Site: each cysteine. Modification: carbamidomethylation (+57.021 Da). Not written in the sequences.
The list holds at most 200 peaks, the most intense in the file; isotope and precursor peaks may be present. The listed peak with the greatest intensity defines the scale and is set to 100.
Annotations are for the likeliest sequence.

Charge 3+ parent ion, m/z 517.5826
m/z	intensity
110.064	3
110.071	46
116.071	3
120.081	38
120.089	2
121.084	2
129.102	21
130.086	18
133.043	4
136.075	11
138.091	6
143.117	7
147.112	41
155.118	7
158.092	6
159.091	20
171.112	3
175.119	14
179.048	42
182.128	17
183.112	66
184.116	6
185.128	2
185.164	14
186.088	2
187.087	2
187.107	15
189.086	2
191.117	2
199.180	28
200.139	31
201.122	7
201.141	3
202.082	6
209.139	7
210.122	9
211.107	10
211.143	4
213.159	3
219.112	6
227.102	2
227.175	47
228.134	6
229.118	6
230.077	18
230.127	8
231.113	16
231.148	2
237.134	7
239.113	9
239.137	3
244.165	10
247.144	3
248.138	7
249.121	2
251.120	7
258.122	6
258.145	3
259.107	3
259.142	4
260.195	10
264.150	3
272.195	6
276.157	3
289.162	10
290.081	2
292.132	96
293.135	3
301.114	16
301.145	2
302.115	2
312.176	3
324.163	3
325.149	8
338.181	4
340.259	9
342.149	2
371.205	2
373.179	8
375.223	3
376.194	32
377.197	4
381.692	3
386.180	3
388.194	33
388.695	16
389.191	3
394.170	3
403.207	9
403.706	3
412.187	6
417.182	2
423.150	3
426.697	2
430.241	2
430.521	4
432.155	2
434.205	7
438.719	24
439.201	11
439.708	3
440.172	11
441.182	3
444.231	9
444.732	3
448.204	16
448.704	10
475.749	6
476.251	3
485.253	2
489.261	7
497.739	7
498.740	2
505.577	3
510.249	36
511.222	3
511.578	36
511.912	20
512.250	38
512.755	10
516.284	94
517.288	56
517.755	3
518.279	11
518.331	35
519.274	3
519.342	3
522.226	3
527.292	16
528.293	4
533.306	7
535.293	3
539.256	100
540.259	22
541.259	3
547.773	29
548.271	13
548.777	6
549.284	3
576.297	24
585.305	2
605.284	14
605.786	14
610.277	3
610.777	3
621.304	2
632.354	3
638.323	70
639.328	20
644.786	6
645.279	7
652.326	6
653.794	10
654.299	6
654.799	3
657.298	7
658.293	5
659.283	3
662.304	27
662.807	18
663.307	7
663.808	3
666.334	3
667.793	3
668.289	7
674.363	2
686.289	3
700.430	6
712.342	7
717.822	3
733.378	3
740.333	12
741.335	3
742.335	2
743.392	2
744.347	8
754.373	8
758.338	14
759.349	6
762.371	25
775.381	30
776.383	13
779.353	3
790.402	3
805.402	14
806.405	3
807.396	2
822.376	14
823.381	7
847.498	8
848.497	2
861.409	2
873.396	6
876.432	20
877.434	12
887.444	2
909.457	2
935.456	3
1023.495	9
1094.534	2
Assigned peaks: y1 175.12; y3 289.16; y4 376.19; y5 539.26; y6 638.32; y7 775.38; y7(2+) 388.19; y8 876.43; y8(2+) 438.72; y9 1023.50; y9(2+) 512.25; y10 1094.53; y10(2+) 547.77; y11(2+) 605.28; y12(2+) 662.30; b2 228.13; y1-17 158.09; y5-17 522.23; y6-17 621.30; y12-17(2+) 653.79; b2-18 210.12; b2-17 211.11; b3-18 324.16; b3-17 325.15; b4-17 440.17; b6-18 657.30; b7-18 758.34; b8-18(2+) 448.20; b9-18(2+) 497.74; a2 200.14; p-18(3+) 511.58; internal-AF-28 191.12; internal-SGG 202.08; internal-HV-28 209.14; internal-AF 219.11; internal-ND 230.08; internal-FT-18 231.11; internal-HV 237.13; internal-TH 239.11; internal-FT 249.12; internal-NDA 301.11; internal-THV 338.18; internal-FTH 386.18; internal-FTHV 485.25; Imm-H 110.07; Imm-F 120.08; Imm-Y 136.08; Imm-F isotope 121.08; a2 isotope 201.14; internal-NDA isotope 302.12; y4 isotope 377.20; y7(2+) isotope 388.70; b8-18(2+) isotope 448.70; p-18(3+) isotope 511.91; y9(2+) isotope 512.76; y5 isotope 540.26; y5 2nd isotope 541.26; y10(2+) isotope 548.27; y10(2+) 2nd isotope 548.78; y11(2+) isotope 605.79; y6 isotope 639.33; y12-17(2+) isotope 654.30; y12-17(2+) 2nd isotope 654.80; y12(2+) isotope 662.81; y12(2+) 2nd isotope 663.31; y12(2+) 3rd isotope 663.81; y7 isotope 776.38; y8 isotope 877.43
Match: QVNDAFTHVYSGGR
Probability correct: 0.99
Modified residues: none
Molecular formula: C67H99N21O22
Precursor error: -0.9 ppm
Protein: WD repeat-containing protein 48 (WDR48, Q8TAF3)
Protein positions: 259-272

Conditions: The sample analysed here came from Homo sapiens. Sample conditions: strain: K562; treatment: none (nuclear proteome); extract: nuclear extract, FASP digest; method: label-free, SAX fractionation; fraction: SAX pH 11. Which fragmentation method? HCD.